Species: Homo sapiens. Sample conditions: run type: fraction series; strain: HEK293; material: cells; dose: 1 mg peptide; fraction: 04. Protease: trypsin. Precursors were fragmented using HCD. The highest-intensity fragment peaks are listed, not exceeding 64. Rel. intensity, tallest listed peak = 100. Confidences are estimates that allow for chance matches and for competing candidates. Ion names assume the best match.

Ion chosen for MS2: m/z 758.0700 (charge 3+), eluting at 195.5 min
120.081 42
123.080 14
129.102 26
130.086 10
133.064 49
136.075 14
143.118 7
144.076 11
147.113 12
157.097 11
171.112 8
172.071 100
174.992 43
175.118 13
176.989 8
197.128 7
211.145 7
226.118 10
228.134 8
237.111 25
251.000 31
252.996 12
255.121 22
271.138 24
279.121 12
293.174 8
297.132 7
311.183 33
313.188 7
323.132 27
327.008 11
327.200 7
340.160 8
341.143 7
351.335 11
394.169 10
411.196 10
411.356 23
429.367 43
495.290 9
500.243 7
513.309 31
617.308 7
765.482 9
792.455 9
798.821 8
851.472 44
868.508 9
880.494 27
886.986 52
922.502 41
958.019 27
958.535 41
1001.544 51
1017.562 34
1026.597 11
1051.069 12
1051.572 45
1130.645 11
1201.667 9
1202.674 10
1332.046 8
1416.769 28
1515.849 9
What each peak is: {"175.118": "y(1)", "765.482": "y(6)", "880.494": "y(7)", "1017.562": "y(8)", "1130.645": "y(9)", "1201.667": "y(10)", "1416.769": "y(12)", "1515.849": "y(13)", "851.472": "y(15)^2", "886.986": "y(16)^2", "922.502": "y(17)^2", "958.019": "y(18)^2", "1001.544": "y(19)^2", "1051.069": "y(20)^2", "172.071": "b(1)", "271.138": "b(2)", "500.243": "b(5)", "340.160": "b(3)-18", "341.143": "b(3)-17", "411.196": "b(4)-18", "144.076": "a(1)", "313.188": "int QAL", "1202.674": "y(10) iso1"}
Best hit: (carb)-QVSAAASVVSQALHDLLQHVR (prob. 0.90)
PTMs: carbamylation on the N-terminus | Elemental formula: C97H162N32O31 | Matched intensity: 43% | Cleavages seen: 14 of 20 | From protein: Talin-2 (TLN2, Q9Y4G6) | Species: Homo sapiens | Residues the ladder does not order: S7-V8, S10-Q11, L16-V20